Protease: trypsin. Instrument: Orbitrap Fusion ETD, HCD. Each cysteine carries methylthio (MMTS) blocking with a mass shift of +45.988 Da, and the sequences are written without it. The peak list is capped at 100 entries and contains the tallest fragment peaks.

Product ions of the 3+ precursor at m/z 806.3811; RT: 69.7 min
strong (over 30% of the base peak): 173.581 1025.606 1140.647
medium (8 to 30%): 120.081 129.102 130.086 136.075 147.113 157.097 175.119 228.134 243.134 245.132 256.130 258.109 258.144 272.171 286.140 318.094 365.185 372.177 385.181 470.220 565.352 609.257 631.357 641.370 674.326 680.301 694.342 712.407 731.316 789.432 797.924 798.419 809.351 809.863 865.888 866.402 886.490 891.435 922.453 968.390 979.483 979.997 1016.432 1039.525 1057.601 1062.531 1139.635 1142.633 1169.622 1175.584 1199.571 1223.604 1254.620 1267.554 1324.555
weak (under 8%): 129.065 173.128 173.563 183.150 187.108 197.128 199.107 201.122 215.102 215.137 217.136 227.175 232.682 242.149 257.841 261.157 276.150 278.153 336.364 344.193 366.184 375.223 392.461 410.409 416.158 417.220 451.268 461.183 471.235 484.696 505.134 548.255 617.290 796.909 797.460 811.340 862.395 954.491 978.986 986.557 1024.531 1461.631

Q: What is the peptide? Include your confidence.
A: AGSNMLLIGVHGPTTPCEEVSMK
Reliability: 0.99
Also possible: none

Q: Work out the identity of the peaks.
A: 147.113 (y1 +K); 278.153 (y2 +M); 365.185 (y3 +S); 968.390 (y8); 484.696 (y8++); 1267.554 (y11 +PTT); 1324.555 (y12 +G); 1461.631 (y13 +H); 731.316 (y13++); 809.351 (y15++ +GV); 865.888 (y16++ +I); 922.453 (y17++ +L); 978.986 (y18++ +L); 129.065 (b2 +AG); 461.183 (b5 +SNM); 129.102 (y1-H2O); 130.086 (y1-NH3)

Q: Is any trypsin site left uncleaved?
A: The peptide contains none.

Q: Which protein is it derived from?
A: Filamin-B (Flnb, Q80X90), residues 2540 to 2562.

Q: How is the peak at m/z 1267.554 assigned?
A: The identity of the m/z 1267.554 peak is y11: the last 11 residues (PTTPCEEVSMK), charge 1+.

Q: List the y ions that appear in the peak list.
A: y1, y2, y3, y8, y11, y12, y13, y15, y16, y17 and y18.